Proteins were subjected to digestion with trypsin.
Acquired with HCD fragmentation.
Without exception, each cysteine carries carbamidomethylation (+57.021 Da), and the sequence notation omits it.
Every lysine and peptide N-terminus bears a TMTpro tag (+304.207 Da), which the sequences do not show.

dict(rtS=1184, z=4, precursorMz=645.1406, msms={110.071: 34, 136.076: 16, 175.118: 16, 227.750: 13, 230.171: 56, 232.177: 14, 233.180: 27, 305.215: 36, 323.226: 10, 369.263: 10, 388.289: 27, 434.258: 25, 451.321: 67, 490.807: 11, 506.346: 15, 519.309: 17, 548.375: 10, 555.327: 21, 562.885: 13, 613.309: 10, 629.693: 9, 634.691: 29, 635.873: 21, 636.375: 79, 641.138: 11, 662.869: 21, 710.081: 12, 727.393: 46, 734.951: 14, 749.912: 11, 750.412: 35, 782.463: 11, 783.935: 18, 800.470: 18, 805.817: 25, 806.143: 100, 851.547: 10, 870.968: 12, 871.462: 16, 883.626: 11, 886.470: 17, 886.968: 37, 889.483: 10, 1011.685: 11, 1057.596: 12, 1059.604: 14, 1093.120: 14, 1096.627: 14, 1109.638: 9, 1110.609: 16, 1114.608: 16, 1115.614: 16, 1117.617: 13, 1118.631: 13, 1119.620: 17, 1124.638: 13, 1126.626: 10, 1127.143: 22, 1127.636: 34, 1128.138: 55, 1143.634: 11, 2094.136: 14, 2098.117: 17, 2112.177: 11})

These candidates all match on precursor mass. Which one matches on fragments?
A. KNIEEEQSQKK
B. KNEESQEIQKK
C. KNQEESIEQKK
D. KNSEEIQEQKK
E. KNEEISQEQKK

B (KNEESQEIQKK).

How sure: 99%
Fragment matches:
intact tag 305.215
b1++ 369.263
y1 451.321
b3++ 490.807
y3++ 506.346
b4++ 555.327
y4++ 562.885
b6++ 662.869
b7++ 727.393
y7++ 734.951
b8++ 783.935
b2 851.547
y2 883.626
y3 1011.685
b4 1109.638